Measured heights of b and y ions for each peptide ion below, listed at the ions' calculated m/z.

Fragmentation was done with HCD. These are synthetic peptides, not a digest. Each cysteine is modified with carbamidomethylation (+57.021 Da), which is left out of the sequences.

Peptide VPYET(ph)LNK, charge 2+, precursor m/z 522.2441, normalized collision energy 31
147.113,13.0 <y1>
197.128,18.0 <b2>
261.156,9.0 <y2>
360.192,2.0 <b3>
374.240,7.0 <y3>
472.710,100.0 <y7^2+>
489.234,4.0 <b4>
555.254,2.0 <y4>
684.296,12.0 <y5>
847.360,27.0 <y6>
944.412,22.0 <y7>

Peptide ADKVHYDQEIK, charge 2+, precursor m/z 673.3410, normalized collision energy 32
147.113,40.0 <y1>
187.071,5.0 <b2>
260.197,41.0 <y2>
276.150,3.0 <b5^2+>
315.166,15.0 <b3>
389.239,4.0 <y3>
414.235,54.0 <b4>
466.727,19.0 <y7^2+>
479.225,6.0 <b8^2+>
516.261,5.0 <y8^2+>
517.298,20.0 <y4>
543.746,22.0 <b9^2+>
551.294,23.0 <b5>
580.309,29.0 <y9^2+>
600.288,8.0 <b10^2+>
632.325,21.0 <y5>
637.822,9.0 <y10^2+>
714.357,8.0 <b6>
795.388,47.0 <y6>
829.384,15.0 <b7>
932.447,100.0 <y7>
957.442,8.0 <b8>
1031.516,29.0 <y8>
1086.485,37.0 <b9>
1159.611,2.0 <y9>
1199.569,13.0 <b10>

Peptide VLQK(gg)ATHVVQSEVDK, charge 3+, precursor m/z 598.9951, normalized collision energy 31
147.113,17.0 <y1>
213.160,37.0 <b2>
262.140,18.0 <y2>
341.218,19.0 <b3>
361.208,10.0 <y3>
446.754,9.0 <b7^2+>
496.288,6.0 <b8^2+>
520.772,12.0 <y9^2+>
571.296,9.0 <y10^2+>
577.283,19.0 <y5>
583.356,3.0 <b4>
606.815,17.0 <y11^2+>
705.341,19.0 <y6>
727.884,87.0 <y12^2+>
791.913,100.0 <y13^2+>
804.410,41.0 <y7>
848.455,63.0 <y14^2+>
892.500,4.0 <b7>
903.478,17.0 <y8>
1040.537,7.0 <y9>
1141.585,5.0 <y10>
1212.622,5.0 <y11>

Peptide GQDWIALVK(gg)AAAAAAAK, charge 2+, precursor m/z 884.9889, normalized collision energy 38
147.113,23.0 <y1>
186.087,39.0 <b2>
218.150,13.0 <y2>
289.187,16.0 <y3>
301.114,100.0 <b3>
360.224,20.0 <y4>
431.261,25.0 <y5>
487.194,25.0 <b4>
502.298,31.0 <y6>
573.336,40.0 <y7>
600.278,10.0 <b5>
644.373,37.0 <y8>
671.315,14.0 <b6>
886.510,46.0 <y9>
985.579,37.0 <y10>
1098.663,40.0 <y11>
1169.700,69.0 <y12>
1282.784,12.0 <y13>

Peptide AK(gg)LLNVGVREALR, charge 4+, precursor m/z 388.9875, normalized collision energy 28
175.119,8.0 <y1>
314.182,11.0 <b2>
322.696,1.0 <y5^2+>
359.240,3.0 <y3>
372.230,6.0 <y6^2+>
400.741,77.0 <y7^2+>
427.266,21.0 <b3>
450.275,35.0 <y8^2+>
488.283,2.0 <y4>
507.296,100.0 <y9^2+>
540.350,6.0 <b4>
563.838,23.0 <y10^2+>
620.380,15.0 <y11^2+>
654.393,6.0 <b5>

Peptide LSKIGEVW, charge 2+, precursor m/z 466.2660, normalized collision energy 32
201.123,13.0 <b2>
205.097,100.0 <y1>
304.166,21.0 <y2>
329.218,14.0 <b3>
442.302,12.0 <b4>
499.324,15.0 <b5>
603.314,3.0 <y5>
628.366,30.0 <b6>
727.435,25.0 <b7>
731.409,28.0 <y6>
818.441,61.0 <y7>

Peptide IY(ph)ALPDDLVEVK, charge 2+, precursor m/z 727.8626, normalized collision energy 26
147.113,5.0 <y1>
246.181,4.0 <y2>
357.121,28.0 <b2>
375.224,5.0 <y3>
428.158,55.0 <b3>
474.292,3.0 <y4>
541.242,46.0 <b4>
587.376,3.0 <y5>
702.403,2.0 <y6>
817.430,2.0 <y7>
868.349,2.0 <b7>
914.483,100.0 <y8>
981.433,3.0 <b8>
1027.567,9.0 <y9>
1080.501,2.0 <b9>
1098.604,25.0 <y10>
1209.544,2.0 <b10>
1341.634,8.0 <y11>

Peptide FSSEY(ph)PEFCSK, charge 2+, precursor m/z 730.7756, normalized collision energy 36
147.113,14.0 <y1>
234.145,16.0 <y2>
235.108,13.0 <b2>
384.173,8.0 <y6^2+>
394.175,40.0 <y3>
541.244,41.0 <y4>
670.286,13.0 <y5>
767.339,100.0 <y6>
1010.369,25.0 <y7>
1226.443,9.0 <y9>

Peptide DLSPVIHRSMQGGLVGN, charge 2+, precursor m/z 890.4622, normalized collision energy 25
133.061,3.0 <y1>
190.082,3.0 <y2>
229.118,7.0 <b2>
289.151,6.0 <y3>
316.150,5.0 <b3>
413.203,3.0 <b4>
512.271,9.0 <b5>
516.278,5.0 <y6>
578.288,1.0 <y11^2+>
625.356,6.0 <b6>
632.827,6.0 <b11^2+>
634.830,4.0 <y12^2+>
644.336,4.0 <y7>
689.848,18.0 <b13^2+>
732.891,57.0 <y14^2+>
746.390,75.0 <b14^2+>
762.414,8.0 <b7>
775.377,3.0 <y8>
776.407,23.0 <y15^2+>
795.925,100.0 <b15^2+>
824.435,38.0 <b16^2+>
832.949,18.0 <y16^2+>
862.409,4.0 <y9>
918.516,6.0 <b8>
1018.510,8.0 <y10>
1136.588,5.0 <b10>
1155.569,13.0 <y11>
1264.647,6.0 <b11>
1268.653,4.0 <y12>
1464.774,2.0 <y14>

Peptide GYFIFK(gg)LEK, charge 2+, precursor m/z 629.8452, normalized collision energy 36
147.113,14.0 <y1>
221.092,41.0 <b2>
276.155,8.0 <y2>
368.160,32.0 <b3>
389.239,30.0 <y3>
446.269,3.0 <y6^2+>
481.245,2.0 <b4>
631.377,39.0 <y4>
778.446,100.0 <y5>
891.530,49.0 <y6>
1038.598,29.0 <y7>

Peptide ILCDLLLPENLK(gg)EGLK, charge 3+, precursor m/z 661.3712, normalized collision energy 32
147.113,12.0 <y1>
227.175,23.0 <b2>
260.197,5.0 <y2>
317.218,12.0 <y3>
387.206,5.0 <b3>
446.261,10.0 <y4>
458.267,3.0 <y7^2+>
502.233,56.0 <b4>
571.314,63.0 <y9^2+>
615.317,40.0 <b5>
627.856,9.0 <y10^2+>
688.399,20.0 <y5>
728.401,26.0 <b6>
801.483,9.0 <y6>
841.485,4.0 <b7>
878.469,5.0 <y14^2+>
915.526,17.0 <y7>
1044.568,12.0 <y8>
1141.621,100.0 <y9>
1254.705,18.0 <y10>
1367.789,4.0 <y11>